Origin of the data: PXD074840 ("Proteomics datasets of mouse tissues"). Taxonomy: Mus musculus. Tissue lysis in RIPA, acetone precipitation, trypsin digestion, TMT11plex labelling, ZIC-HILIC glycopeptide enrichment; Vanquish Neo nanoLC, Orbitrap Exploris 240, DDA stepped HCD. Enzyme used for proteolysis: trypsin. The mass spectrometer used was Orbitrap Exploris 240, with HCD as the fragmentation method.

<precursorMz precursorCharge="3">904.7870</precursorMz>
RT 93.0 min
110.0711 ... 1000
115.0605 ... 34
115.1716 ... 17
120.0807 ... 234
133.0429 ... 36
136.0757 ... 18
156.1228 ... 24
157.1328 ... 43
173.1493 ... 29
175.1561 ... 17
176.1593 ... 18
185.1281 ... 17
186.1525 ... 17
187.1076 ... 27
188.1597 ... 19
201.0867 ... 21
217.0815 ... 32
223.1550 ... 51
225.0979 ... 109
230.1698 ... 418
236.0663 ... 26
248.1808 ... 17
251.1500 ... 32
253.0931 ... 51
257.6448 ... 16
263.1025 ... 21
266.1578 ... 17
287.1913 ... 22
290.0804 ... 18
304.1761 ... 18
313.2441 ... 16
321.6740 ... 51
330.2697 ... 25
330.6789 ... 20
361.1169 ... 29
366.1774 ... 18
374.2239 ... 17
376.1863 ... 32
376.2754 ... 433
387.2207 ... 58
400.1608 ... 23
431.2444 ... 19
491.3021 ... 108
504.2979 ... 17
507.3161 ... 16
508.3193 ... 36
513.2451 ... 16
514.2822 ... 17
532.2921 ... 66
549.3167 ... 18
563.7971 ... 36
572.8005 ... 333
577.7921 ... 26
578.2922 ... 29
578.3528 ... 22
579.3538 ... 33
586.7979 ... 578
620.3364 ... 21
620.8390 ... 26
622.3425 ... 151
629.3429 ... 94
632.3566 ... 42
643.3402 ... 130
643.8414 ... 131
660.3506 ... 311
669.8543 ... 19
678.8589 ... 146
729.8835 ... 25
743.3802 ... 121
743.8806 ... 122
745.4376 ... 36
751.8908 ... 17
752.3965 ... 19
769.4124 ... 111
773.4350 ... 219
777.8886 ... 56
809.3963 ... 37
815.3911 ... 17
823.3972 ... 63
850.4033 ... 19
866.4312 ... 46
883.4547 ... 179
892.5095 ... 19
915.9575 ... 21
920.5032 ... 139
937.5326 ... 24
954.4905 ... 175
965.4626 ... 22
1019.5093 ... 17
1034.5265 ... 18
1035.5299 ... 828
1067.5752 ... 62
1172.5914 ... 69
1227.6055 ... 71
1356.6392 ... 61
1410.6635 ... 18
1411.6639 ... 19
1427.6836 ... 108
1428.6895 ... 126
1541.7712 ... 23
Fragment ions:
  376.28 y1
  491.30 y2
  622.34 y3
  769.41 y4
  883.45 y5
  954.49 y6
  1067.58 y7
  1227.61 y8
  1356.64 y9
  1427.68 y10
  809.40 y19+++
  287.19 b1
  374.22 b2
  431.24 b3
  532.29 b4
  660.35 b5
  773.44 b6
  920.50 b7
  1035.53 b8
  1172.59 b9
  586.80 b9++
  643.34 b10++
  678.86 b11++
  743.38 b12++
  823.40 b13++
  866.43 y5-NH3
  1410.66 y10-NH3
  514.28 b4-H2O
  577.79 b9-H2O++
  669.85 b11-H2O++
  504.30 a4
  632.36 a5
  745.44 a6
  892.51 a7
  157.13 internal-IA-CO
  185.13 internal-IA
  201.09 internal-AE
  223.16 internal-HI-CO
  225.10 internal-DH-CO
  251.15 internal-HI
  253.09 internal-DH
  263.10 internal-FD
  290.08 internal-EC(+57.02)
  361.12 internal-AEC(+57.02)
  366.18 internal-DHI
  376.19 internal-LFD
  400.16 internal-FDH
  513.25 internal-LFDH
  110.07 immonium H
  120.08 immonium F
  133.04 immonium C(cam)
  230.17 whole tag
  578.29 b9-H2O++ 13C
  643.84 b10++ 13C
  743.88 b12++ 13C
  1411.66 y10-NH3 13C
  1428.69 y10 13C
Proposed sequence: (+229.16)-GSGTQLFDHIAEC(+57.02)LANFMDK(+229.16)
Conf.: high
Theoretical neutral mass: 2711.3453 Da; Mass error: -2.3 ppm; Explained intensity: 83%; Bond coverage: 19 of 19; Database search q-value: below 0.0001; Protein match: Hexokinase-2 (Hk2, O08528); Position in protein: 121-140; Organism: Mus musculus; Measured neutral mass: 2711.339 Da